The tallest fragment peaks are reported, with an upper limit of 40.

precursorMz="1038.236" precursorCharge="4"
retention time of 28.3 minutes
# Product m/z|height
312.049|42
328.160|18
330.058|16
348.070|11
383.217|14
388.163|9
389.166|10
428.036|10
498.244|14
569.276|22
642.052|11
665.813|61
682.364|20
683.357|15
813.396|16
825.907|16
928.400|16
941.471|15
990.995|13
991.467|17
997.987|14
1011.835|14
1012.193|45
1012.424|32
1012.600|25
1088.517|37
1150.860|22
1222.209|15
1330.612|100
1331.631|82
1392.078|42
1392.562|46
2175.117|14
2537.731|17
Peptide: TLSWNVNDTNMDGALTDKPSGTSVSDLPYEQMIADHAR (0.60)
Peak labels:
y3: 383.217
y4: 498.244
y5: 569.276
y6: 682.364
y7: 813.396
y8: 941.471
y11: 1330.612
y11^2: 665.813
b6-18: 683.357
NVN internal: 328.160
SWN internal: 388.163
SVSD internal: 389.166

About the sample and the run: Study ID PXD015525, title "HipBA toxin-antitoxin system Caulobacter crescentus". The specimen is from Caulobacter vibrioides NA1000. Sample conditions: strain: NA1000; material: cells; genotype: wild type; time: exponential phase; medium: PYE; extract: SCX fraction, IMAC phosphopeptide enrichment. Digested with trypsin. The mass spectrometer used was Q Exactive, with HCD as the fragmentation method.